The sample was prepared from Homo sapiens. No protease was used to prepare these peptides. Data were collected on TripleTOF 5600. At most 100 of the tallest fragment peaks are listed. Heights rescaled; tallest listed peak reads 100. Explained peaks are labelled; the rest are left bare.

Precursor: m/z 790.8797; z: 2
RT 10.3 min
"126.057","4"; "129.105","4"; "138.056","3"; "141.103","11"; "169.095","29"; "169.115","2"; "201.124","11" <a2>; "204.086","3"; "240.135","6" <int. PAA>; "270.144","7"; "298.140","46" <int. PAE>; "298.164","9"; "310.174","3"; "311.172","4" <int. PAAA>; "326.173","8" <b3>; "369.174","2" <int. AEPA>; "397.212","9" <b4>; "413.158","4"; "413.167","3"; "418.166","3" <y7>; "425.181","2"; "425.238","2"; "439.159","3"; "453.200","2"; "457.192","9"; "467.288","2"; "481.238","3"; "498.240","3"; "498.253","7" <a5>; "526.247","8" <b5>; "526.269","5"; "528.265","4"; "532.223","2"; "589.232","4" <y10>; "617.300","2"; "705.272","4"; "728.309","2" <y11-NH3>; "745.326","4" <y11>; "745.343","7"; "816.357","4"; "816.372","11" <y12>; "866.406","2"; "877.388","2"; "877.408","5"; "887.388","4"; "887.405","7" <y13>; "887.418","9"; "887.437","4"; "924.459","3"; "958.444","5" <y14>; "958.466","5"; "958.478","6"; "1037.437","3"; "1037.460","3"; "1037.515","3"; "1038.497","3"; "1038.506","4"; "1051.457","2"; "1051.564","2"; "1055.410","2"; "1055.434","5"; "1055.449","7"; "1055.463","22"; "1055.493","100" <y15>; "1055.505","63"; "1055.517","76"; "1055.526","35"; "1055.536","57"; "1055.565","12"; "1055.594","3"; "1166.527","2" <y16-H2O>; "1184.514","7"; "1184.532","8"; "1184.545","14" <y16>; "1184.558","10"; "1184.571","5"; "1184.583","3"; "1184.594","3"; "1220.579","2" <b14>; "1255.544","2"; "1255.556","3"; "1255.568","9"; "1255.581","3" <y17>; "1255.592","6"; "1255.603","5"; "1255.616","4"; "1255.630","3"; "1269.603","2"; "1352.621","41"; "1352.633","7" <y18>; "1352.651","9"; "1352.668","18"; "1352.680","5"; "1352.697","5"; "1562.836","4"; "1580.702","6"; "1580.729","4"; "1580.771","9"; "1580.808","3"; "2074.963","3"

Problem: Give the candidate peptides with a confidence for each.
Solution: DLPAEPAAARGGGGGGGGGG (0.99)